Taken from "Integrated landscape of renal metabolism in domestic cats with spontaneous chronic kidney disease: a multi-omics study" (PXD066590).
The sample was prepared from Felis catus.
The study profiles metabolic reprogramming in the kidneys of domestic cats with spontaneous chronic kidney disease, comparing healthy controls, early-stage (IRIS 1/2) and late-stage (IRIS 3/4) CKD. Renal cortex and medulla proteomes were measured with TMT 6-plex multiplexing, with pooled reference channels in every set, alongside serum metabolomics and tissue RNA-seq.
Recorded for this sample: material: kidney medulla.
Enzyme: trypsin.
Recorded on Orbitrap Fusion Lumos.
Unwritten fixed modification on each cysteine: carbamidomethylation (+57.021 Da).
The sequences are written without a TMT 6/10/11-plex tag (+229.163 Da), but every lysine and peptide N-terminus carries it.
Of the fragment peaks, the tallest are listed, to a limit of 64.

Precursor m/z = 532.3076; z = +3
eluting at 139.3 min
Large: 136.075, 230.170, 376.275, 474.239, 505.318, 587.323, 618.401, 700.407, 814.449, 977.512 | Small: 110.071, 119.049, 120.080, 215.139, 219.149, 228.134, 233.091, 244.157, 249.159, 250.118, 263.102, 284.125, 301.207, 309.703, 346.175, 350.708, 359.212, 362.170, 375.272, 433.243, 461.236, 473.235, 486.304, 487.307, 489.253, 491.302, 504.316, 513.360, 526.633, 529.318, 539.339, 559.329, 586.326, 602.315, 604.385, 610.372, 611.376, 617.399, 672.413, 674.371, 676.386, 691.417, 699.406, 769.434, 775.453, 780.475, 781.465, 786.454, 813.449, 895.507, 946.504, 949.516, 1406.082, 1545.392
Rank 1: EDILNYLEK
P(correct): 0.99
Modifications: only the fixed ones
Intensity explained: 79%
Bonds covered: 8 of 8
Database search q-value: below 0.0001
From protein: Dihydrolipoamide acetyltransferase component of pyruvate dehydrogenase complex (DBT, A0ABI7YYP4)
Species: Felis catus
Assigned peaks: y2 at 505.318; b5 at 814.449; b3 at 587.323; imm(Y) at 136.075; y1 at 376.275; b4 at 700.407; y3 at 618.401; b2 at 474.239; b6 at 977.512; intact tag at 230.170; y2-18 at 487.307; y4 at 781.465; a5 at 786.454; a6 at 949.516; a3 at 559.329; y5 at 895.507; internal-LN at 228.134; a4 at 672.413; y2-18^2+ at 244.157; b1 at 359.212; precursor-17^3+ at 526.633; y3^2+ at 309.703